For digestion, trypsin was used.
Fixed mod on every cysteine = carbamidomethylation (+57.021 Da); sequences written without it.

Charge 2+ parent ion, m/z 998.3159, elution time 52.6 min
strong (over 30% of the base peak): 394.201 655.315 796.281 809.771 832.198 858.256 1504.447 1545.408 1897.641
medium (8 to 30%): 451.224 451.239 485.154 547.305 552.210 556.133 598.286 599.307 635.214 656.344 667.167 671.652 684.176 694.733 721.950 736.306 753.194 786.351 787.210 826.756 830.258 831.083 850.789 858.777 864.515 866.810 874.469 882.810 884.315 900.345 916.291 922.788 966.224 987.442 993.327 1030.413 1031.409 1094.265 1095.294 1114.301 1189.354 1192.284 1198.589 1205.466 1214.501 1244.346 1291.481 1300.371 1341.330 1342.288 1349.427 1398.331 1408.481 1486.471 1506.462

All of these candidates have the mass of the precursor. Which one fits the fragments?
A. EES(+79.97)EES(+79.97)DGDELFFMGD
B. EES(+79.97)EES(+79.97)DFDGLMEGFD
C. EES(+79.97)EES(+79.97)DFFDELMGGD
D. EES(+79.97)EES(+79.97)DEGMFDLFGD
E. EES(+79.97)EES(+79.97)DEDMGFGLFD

EES(+79.97)EES(+79.97)DEDMGFGLFD, option E. Matching b and y ions: 2 for A, 2 for B, 2 for C, 4 for D and 10 for E.

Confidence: 0.99
Peak assignments: 1504.447 b13-H3PO4, 655.315 y6, 394.201 y3, 1545.408 b12, 598.286 y5, 753.194 b6-H3PO4, 451.224 y4, 786.351 y7, 1398.331 b11, 1341.330 b10, 1030.413 y9, 1192.284 b9-H2O, 684.176 b5, 1300.371 b11-H3PO4